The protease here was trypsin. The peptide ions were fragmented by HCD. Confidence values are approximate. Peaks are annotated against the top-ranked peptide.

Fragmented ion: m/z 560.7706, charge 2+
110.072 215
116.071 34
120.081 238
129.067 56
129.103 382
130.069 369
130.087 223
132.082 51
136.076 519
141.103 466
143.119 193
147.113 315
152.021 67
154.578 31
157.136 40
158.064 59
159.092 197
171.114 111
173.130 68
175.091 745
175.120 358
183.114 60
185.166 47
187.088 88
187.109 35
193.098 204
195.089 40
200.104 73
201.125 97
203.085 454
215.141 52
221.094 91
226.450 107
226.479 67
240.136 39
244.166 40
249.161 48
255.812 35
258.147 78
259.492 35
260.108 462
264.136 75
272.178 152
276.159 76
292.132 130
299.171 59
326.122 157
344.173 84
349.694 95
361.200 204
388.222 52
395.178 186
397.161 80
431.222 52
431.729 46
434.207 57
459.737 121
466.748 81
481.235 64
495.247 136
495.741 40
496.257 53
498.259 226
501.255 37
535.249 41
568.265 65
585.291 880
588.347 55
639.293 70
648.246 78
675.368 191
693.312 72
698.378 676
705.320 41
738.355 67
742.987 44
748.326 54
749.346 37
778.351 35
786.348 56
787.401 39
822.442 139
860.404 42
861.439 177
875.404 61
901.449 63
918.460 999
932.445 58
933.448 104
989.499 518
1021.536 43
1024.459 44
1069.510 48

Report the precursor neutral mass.
Multiplying (m/z − 1.00728) by 2 gives a neutral mass of 1119.527 Da.

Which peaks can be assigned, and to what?
175.120,y(1) +R
361.200,y(2) +W
498.259,y(3) +H
585.291,y(4) +S
698.378,y(5) +L
349.694,y(5)^2
861.439,y(6) +Y
431.222,y(6)^2
918.460,y(7) +G
459.737,y(7)^2
989.499,y(8) +A
495.247,y(8)^2
203.085,b(2) +MA
260.108,b(3) +G
344.173,y(2)-NH3
481.235,y(3)-NH3
568.265,y(4)-NH3
175.091,a(2)
129.067,internal-AG
173.130,internal-LS-CO
183.114,internal-LS-H2O
193.098,internal-GY-CO
201.125,internal-LS
221.094,internal-GY
292.132,internal-AGY
110.072,imm. H
136.076,imm. Y
159.092,imm. W

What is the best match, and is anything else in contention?
MAGYLSHWR
Assignment confidence: 0.99

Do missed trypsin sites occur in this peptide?
None were missed.

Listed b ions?
b2 and b3.

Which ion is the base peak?
The ion y(7) accounts for m/z 918.460: the last 7 residues (GYLSHWR), charge 1+.

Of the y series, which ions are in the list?
y1, y2, y3, y4, y5, y6, y7 and y8.